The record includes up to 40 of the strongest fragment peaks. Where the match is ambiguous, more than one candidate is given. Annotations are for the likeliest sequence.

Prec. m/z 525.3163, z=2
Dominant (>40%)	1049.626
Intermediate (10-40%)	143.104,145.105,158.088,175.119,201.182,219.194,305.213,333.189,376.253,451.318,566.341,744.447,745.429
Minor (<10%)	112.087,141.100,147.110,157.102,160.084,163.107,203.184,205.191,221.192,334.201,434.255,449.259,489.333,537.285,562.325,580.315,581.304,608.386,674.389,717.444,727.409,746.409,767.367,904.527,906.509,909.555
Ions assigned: 175.119 = y1 | 333.189 = y3 | 674.389 = y6 | 376.253 = b1 | 489.333 = b2 | 717.444 = b4 | 1049.626 = p | 112.087 = immonium R-NH3 | 305.213 = cleaved tag
Interpretation: [+304.2054]-AILDASR (confidence 0.80)

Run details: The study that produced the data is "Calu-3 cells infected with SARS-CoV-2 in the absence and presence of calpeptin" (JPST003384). Sample from Homo sapiens. Sample conditions: strain: Calu-3; material: cells. Proteins were subjected to digestion with trypsin. Spectrometer: TripleTOF 5600.